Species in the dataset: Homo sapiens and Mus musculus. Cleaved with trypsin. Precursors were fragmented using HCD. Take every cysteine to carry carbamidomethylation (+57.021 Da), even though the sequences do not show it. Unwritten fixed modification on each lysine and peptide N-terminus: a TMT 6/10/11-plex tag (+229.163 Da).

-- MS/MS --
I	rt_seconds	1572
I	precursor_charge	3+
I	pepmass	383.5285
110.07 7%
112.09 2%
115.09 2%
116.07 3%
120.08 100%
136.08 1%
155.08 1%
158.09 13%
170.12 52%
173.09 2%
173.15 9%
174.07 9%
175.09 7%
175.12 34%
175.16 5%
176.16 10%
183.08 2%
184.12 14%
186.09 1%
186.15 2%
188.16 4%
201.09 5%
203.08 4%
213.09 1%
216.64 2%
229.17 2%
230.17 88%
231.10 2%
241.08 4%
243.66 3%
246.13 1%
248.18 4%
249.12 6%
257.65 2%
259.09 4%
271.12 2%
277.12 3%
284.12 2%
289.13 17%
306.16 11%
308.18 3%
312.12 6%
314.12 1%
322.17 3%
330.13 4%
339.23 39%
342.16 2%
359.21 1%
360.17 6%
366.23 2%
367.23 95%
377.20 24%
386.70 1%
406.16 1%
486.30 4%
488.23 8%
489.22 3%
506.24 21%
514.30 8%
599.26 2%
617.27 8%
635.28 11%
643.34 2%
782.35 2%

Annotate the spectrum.
immonium H at 110.07; immonium R-NH3 at 112.09; immonium F at 120.08; y1-NH3 at 158.09; internal EA-CO at 173.09; internal AM-CO at 175.09; y1 at 175.12; internal EA-H2O at 183.08; b1++ at 184.12; internal EA at 201.09; internal AM at 203.08; intact tag at 230.17; internal EE-CO at 231.10; internal EE-H2O at 241.08; internal FE-CO at 249.12; b2++ at 257.65; internal EE at 259.09; internal FE at 277.12; y2-NH3 at 289.13; y2 at 306.16; internal EEA-H2O at 312.12; b3++ at 322.17; internal EEA at 330.13; a1 at 339.23; y3-NH3 at 360.17; b1 at 367.23; y3 at 377.20; b4++ at 386.70; internal FEE at 406.16; a2 at 486.30; y4-H2O at 488.23; y4 at 506.24; b2 at 514.30; y5-H2O at 617.27; y5 at 635.28; b3 at 643.34; y6 at 782.35

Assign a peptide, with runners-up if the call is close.
HFEEAMR, secure

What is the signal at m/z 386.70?
The peak at m/z 386.70 comes from b4++, that is, the first 4 residues (HFEE), charge 2+.

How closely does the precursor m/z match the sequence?
A theoretical m/z of 383.5288 puts the error at -0.9 ppm.